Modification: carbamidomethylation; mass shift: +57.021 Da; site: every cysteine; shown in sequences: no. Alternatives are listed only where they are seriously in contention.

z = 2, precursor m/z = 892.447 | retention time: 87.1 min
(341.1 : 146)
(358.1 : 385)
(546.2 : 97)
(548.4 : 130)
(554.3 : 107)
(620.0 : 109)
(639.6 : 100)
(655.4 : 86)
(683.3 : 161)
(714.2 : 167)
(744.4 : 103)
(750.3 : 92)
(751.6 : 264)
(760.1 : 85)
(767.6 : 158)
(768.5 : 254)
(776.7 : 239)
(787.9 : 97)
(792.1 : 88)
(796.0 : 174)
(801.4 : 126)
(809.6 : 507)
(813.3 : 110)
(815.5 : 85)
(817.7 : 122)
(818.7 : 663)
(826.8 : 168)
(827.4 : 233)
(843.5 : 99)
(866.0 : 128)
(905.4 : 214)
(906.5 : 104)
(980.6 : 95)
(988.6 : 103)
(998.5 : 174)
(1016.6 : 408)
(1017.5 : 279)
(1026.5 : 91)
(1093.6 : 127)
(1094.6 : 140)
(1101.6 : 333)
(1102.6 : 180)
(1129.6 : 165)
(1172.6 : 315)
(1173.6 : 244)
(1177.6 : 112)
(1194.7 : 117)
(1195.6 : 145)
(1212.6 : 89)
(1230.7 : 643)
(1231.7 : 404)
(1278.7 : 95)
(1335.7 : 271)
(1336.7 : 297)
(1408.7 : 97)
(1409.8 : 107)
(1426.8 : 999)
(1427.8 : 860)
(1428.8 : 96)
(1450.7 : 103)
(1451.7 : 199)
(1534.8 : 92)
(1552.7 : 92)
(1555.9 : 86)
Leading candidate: NNEPVTLHPVAYDTTI
Probability: 0.99
Mods: none
Monoisotopic mass: 1782.8788 Da
Matched intensity: 55%
Backbone bonds with an ion: 10 of 15
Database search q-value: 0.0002
Observed mass: 1782.879 Da
Stretches of unproven order: P4-V5, P9-V10, T14-I16
Fragment matches: 1426.8 is y13; 1427.8 is y13+i; 1230.7 is y11; 1016.6 is y9; 1231.7 is y11+i; 358.1 is b3; 1101.6 is b10; 1172.6 is b11; 1017.5 is y9+i; 1335.7 is b12; 768.5 is b7; 1173.6 is b11+i; 905.4 is b8; 1102.6 is b10+i; 998.5 is y9-H2O; 714.2 is y13(2+); 1129.6 is y10; 683.3 is y6; 341.1 is b3-NH3; 554.3 is b5; 906.5 is b8+i; 1450.7 is b13; 750.3 is b7-H2O; 1534.8 is b14-NH3; 655.4 is b6; 1555.9 is y14

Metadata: Species sampled: Schizosaccharomyces pombe OY26. Sample conditions: strain: oy26; material: whole cell lysate; extract: in-gel digest with GluC. The protease used was Glu-C. The instrument in this experiment was LTQ Orbitrap Elite; ions were fragmented by CID. MS2 resolution: low (0.5 m/z tolerance).